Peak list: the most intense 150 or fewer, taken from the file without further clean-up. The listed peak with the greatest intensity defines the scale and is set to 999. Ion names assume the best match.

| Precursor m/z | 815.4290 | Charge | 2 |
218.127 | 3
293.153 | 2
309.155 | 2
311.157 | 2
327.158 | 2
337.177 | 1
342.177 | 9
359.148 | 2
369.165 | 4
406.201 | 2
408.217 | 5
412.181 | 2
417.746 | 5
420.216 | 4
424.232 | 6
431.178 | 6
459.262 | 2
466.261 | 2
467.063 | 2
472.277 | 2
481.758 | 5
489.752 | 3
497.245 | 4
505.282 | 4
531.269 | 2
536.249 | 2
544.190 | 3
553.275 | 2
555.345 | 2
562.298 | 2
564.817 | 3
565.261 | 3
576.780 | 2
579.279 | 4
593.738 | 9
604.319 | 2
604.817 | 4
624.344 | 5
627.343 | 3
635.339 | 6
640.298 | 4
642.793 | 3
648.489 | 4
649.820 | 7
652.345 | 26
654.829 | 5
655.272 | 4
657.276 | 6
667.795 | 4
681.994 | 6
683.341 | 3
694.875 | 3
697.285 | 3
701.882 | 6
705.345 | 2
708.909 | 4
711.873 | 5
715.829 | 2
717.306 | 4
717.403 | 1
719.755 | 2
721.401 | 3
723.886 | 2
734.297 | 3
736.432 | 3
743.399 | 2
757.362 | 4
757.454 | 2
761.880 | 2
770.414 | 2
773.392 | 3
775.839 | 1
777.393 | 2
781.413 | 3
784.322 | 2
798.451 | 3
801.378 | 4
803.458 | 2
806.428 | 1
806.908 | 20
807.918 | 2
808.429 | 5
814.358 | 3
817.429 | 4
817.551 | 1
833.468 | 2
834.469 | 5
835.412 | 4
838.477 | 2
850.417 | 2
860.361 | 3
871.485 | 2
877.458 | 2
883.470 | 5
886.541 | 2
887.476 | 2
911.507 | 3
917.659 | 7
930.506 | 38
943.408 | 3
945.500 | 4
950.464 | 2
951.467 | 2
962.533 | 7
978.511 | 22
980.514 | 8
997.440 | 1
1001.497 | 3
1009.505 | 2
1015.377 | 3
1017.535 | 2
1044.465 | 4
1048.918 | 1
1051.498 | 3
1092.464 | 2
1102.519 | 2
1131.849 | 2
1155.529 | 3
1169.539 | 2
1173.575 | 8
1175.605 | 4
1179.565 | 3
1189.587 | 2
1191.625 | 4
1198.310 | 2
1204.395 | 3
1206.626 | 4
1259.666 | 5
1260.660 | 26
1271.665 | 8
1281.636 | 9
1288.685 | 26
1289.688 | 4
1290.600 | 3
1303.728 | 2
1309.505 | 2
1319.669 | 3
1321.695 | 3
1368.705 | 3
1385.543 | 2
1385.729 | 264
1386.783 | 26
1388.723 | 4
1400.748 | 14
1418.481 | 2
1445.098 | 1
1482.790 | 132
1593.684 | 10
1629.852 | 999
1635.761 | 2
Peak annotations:
1629.852 → precursor+
1385.729 → y13+
1482.790 → y14+
1288.685 → y12+
652.345 → b6+
978.511 → y9+
806.908 → precursor-NH3++
1400.748 → b13+
342.177 → b3+
1271.665 → y12-NH3+
1289.688 → y12+ 13C
1191.625 → y11+
1206.626 → b11+
1368.705 → y13-NH3+
489.752 → y9++
562.298 → int PPNVPG
536.249 → b5-NH3+
309.155 → y3-H2O+
553.275 → b5+
806.428 → b8+
Candidate: FPPPNVPGPRFPPPN
Confidence: 0.90
PTMs: none
Formula: C79H112N20O18
Monoisotopic mass: 1628.8463 Da
Matched intensity: 75%
Cleavages seen: 9 of 14
Peptide ends: one end was not made by the enzyme

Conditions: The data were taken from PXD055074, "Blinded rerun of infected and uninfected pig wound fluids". Derived from Sus scrofa domesticus. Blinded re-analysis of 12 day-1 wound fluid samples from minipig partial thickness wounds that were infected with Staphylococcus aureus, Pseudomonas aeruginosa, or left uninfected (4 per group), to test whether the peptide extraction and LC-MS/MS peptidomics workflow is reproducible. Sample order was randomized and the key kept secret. The sample: material: wound fluid from dressing; time: 24 hours post infection (day 1); extract: endogenous peptides (30 kDa filtrate). Digestion: trypsin. MS used: timsTOF HT.